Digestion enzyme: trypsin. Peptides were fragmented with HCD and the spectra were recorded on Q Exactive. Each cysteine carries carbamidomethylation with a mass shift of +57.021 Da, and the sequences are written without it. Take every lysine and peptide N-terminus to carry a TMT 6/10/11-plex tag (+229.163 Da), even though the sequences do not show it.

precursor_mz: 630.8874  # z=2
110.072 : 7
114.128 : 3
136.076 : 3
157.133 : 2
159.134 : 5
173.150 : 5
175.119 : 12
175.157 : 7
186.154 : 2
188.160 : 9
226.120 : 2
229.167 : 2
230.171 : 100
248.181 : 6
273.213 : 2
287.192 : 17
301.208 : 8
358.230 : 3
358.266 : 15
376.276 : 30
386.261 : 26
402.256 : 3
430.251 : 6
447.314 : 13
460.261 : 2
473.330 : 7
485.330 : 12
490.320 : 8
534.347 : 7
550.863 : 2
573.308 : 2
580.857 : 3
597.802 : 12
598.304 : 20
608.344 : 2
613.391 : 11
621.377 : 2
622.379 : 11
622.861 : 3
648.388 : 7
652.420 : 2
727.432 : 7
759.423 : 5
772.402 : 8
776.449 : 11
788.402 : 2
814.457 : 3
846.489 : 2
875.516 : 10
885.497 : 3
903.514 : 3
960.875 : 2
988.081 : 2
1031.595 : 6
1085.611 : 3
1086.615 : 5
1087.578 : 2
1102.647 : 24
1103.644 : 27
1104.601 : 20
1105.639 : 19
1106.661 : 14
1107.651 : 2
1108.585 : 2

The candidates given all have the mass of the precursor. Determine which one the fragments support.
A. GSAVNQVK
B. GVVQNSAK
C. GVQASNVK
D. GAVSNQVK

Which one? B, GVVQNSAK. The b and y ions that match come to 3 for A, 13 for B, 5 for C and 4 for D.

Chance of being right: 99%
Fragment ions: y1 at 376.276; y2 at 447.314; y3 at 534.347; y4 at 648.388; y5 at 776.449; y6 at 875.516; b1 at 287.192; b2 at 386.261; b3 at 485.330; b4 at 613.391; b5 at 727.432; b6 at 814.457; b7 at 885.497; y5-NH3 at 759.423; a2 at 358.266; precursor-NH3^2 at 622.379; whole tag at 230.171